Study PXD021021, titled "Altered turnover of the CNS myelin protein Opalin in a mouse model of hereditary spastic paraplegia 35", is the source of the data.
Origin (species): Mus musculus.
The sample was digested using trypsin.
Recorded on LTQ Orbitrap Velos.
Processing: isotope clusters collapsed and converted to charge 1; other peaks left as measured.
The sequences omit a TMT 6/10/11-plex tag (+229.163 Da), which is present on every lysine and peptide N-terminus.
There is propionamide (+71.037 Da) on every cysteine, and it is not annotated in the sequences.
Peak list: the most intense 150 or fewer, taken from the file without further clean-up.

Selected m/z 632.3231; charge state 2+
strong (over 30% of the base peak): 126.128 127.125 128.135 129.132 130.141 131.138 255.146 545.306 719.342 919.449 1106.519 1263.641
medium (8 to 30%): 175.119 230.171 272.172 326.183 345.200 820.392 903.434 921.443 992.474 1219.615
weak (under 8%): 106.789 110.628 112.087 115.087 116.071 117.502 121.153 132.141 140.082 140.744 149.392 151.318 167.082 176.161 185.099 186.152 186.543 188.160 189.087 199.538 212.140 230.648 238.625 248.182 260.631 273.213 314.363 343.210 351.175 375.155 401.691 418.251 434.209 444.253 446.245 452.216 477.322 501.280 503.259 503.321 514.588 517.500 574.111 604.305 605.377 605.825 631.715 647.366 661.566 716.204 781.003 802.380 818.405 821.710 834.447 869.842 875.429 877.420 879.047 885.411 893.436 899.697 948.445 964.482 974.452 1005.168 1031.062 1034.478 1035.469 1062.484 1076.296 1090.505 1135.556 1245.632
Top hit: DTGTDTTAPR
Probability correct: 99%
Elemental formula: C48[13C]4H87N14[15N]O21
Theoretical neutral mass: 1262.6305 Da
Precursor mass error: +0.9 ppm
Intensity explained: 74%
Organism: Mus musculus
Measured neutral mass: 1262.632 Da
Peak labels:
m/z 112.087: immonium R-NH3
m/z 126.128: reporter
m/z 127.125: reporter
m/z 128.135: reporter
m/z 129.132: reporter
m/z 130.141: reporter
m/z 131.138: reporter
m/z 132.141: reporter isotope
m/z 175.119: y1
m/z 230.171: cleaved tag
m/z 255.146: y2-NH3
m/z 272.172: y2
m/z 326.183: y3-NH3
m/z 343.210: y3
m/z 345.200: b1
m/z 418.251: a2
m/z 444.253: y4
m/z 446.245: b2
m/z 503.259: b3
m/z 545.306: y5
m/z 604.305: b4
m/z 719.342: b5
m/z 802.380: b6-H2O
m/z 818.405: y8
m/z 820.392: b6
m/z 903.434: b7-H2O
m/z 919.449: y9
m/z 921.443: b7
m/z 964.482: a8
m/z 974.452: b8-H2O
m/z 992.474: b8
m/z 1263.641: precursor